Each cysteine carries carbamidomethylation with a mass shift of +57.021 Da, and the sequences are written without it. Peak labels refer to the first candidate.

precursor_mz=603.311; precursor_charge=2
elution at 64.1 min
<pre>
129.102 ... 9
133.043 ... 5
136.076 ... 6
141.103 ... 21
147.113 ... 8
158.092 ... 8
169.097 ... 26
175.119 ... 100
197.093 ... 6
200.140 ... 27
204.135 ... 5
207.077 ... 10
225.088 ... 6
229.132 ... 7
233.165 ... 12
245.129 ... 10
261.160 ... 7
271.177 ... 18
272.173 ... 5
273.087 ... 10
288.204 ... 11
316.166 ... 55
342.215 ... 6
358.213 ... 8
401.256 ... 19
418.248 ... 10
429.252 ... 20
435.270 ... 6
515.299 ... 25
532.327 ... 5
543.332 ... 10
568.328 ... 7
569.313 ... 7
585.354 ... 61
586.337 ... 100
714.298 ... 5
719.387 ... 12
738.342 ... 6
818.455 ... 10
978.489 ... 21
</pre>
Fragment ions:
175.119  y1
272.173  y2
719.387  y6
818.455  y7
978.489  y8
158.092  y1-NH3
200.140  a2
133.043  C(cam) immonium
136.076  Y immonium
Interpretation: NICVNAVYPR
Confidence: confident
Formula: C52H84N16O15S; Calculated mass: 1204.6023 Da; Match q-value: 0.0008; Organism: Bombyx mori; Neutral mass: 1204.607 Da; Stretches of unproven order: N1-I2, N5-Y8

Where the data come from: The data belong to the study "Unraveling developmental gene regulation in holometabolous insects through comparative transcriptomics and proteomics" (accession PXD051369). In terms of species, the sample is from Bombyx mori. Conditions of this sample: material: whole animal; time: pupa, day 3 post-pupation; stage: pupa. Digestion was done with trypsin. The mass spectrometer used was Orbitrap Exploris 480, with HCD as the fragmentation method.